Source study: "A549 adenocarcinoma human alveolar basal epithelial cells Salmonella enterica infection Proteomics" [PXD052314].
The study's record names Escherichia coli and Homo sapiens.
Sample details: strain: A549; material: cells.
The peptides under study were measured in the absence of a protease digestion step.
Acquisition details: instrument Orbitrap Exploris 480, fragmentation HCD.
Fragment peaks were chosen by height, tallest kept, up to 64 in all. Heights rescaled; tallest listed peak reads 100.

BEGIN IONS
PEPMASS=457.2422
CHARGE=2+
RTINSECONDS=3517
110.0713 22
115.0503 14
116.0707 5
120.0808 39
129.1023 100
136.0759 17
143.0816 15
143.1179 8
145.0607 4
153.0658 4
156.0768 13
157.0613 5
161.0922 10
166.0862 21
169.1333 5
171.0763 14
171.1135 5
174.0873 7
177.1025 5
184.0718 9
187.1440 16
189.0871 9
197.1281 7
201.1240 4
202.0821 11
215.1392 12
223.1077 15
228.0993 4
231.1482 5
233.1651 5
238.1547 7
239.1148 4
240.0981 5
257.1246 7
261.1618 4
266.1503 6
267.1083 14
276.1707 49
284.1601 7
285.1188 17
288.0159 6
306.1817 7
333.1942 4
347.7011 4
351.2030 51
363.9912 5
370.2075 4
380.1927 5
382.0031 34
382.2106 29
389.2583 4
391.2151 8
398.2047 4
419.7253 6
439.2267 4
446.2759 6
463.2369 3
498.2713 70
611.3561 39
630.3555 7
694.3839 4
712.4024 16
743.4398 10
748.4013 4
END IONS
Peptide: GGSTLFKGF [0.99]
Molecular formula: C43H64N10O12
Calculated mass: 912.4705 Da
Mass error: -0.7 ppm
Bonds covered: 7 of 8
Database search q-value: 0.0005
Precursor neutral mass: 912.470 Da
Order taken from the database: none
Interpreted peaks: 115.0503 b2 | 120.0808 immonium F | 166.0862 y1 | 174.0873 a3 | 184.0718 b3-H2O | 202.0821 b3 | 223.1077 y2 | 285.1188 b4-H2O | 306.1817 y5 2+ | 333.1942 y3-H2O | 347.7011 y6-H2O 2+ | 351.2030 y3 | 389.2583 int LFK | 391.2151 y7-H2O 2+ | 398.2047 b5-H2O | 419.7253 y8-H2O 2+ | 446.2759 int LFKG | 498.2713 y4 | 611.3561 y5 | 712.4024 y6 | 748.4013 b8